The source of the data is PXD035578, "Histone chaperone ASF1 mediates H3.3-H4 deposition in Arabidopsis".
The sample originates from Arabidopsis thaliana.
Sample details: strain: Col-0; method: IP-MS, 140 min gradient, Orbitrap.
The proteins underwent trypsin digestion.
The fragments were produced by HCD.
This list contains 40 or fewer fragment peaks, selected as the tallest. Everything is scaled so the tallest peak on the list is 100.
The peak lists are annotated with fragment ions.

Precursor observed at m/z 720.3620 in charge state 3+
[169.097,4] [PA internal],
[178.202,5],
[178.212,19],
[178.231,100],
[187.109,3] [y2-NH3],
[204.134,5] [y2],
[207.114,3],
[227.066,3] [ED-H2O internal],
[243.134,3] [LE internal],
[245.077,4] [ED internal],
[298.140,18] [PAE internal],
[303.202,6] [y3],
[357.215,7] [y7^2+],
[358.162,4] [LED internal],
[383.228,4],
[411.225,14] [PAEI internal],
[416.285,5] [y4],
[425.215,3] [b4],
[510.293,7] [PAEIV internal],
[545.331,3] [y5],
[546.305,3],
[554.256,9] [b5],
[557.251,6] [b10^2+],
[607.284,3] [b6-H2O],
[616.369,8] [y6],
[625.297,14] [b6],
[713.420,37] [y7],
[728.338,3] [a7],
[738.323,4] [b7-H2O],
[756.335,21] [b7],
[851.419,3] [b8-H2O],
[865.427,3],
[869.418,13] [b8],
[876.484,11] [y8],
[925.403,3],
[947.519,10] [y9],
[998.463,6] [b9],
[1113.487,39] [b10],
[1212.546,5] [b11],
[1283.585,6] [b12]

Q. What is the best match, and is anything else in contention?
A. TSVHEAMLEDVAYPAEIVGK
ID confidence: 99%

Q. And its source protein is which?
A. Small ribosomal subunit protein eS7y (RPS7B, Q9M885), residues 120 to 139.

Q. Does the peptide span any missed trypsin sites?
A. None present.

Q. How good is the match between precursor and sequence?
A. With a calculated m/z of 720.3612, the error comes to +1.2 ppm.

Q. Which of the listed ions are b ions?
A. b4, b5, b6, b7, b8, b9, b10, b11 and b12.